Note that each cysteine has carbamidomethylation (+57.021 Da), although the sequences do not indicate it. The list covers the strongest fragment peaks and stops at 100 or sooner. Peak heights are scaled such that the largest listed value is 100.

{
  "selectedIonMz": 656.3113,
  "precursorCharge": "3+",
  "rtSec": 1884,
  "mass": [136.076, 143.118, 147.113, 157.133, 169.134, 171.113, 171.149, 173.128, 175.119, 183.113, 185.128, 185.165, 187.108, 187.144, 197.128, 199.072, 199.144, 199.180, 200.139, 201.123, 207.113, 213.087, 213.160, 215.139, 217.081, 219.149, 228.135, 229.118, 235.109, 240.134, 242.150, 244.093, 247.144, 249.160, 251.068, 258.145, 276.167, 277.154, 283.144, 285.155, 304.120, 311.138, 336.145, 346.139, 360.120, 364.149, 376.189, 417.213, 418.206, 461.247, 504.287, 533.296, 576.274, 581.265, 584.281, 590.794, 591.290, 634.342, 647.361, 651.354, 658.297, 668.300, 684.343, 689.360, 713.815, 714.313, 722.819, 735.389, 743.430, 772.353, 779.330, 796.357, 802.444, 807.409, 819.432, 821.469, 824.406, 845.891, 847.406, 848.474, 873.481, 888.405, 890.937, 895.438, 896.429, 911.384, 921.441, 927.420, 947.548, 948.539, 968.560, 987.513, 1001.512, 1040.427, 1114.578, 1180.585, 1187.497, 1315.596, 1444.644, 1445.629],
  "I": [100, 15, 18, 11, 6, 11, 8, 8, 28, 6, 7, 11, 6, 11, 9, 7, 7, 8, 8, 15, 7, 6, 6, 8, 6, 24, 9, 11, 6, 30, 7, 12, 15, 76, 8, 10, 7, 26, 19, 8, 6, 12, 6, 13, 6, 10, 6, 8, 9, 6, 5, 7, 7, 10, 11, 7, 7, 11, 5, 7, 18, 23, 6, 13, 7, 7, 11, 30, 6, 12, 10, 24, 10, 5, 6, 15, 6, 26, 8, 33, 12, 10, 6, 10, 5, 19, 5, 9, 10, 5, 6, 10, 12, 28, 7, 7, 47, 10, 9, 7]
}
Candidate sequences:
1. IYFVEKFEDQSYQDR (near certain, 99%)
Modified residues: none
Chemical formula: C90H127N21O29
Precursor error: +0.6 ppm
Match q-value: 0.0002
Peaks accounted for: {"136.08": "Imm-Y", "175.12": "y1", "201.12": "VE-CO internal", "219.15": "FV-CO internal", "229.12": "VE internal", "240.13": "EK-H2O internal", "244.09": "DQ internal", "247.14": "FV internal", "249.16": "a2", "258.15": "EK internal", "277.15": "b2", "283.14": "YF-CO internal", "311.14": "YF internal", "376.19": "FVE internal", "418.21": "y3", "581.27": "y4", "658.30": "y10²⁺", "668.30": "y5", "713.82": "y11-H2O²⁺", "714.31": "y11-NH3²⁺", "722.82": "y11²⁺", "772.35": "y12²⁺", "779.33": "y6-NH3", "796.36": "y6", "845.89": "y13²⁺", "911.38": "y7", "927.42": "y14²⁺", "1040.43": "y8", "1187.50": "y9", "1315.60": "y10", "1444.64": "y11"}

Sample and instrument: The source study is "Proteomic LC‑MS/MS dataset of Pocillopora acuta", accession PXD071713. The analysed material came from Pocillopora acuta. Conditions of this sample: material: whole larvae (pool of 10); time: planula larva. Protease: trypsin. Acquisition: HCD on Q Exactive HF.